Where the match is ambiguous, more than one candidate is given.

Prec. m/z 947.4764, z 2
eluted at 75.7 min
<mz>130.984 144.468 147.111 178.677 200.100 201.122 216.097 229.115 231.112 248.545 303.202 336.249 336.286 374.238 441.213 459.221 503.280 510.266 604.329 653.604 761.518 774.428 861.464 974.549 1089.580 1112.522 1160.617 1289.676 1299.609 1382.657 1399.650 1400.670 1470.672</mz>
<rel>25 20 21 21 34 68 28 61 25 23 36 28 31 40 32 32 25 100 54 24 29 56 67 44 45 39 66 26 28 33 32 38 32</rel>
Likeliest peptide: EVFTEQADLSGITEAK[Formyl]K, 0.90
Mods: formylation on K16; Molecular formula: C82H132N20O31; Calculated monoisotopic mass: 1892.9367 Da; Intensity explained: 51%; Backbone bonds with an ion: 11 of 16; Species: Mus musculus; Order not fixed by the main ion series: E1-V2, F3-Q6, G11-I12
Marked peaks:
ion	m/z
y_1+	147.111
int. QA	200.100
a_2+	201.122
b_2+	229.115
y_2+	303.202
y_3+	374.238
b_4-H2O+	459.221
y_4+	503.280
y_5+	604.329
y_7+	774.428
y_8+	861.464
y_9+	974.549
y_10+	1089.580
y_11+	1160.617

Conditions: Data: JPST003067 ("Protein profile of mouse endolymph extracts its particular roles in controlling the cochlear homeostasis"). The sample is from Mus musculus. The digesting enzyme was trypsin. The data come from Q Exactive.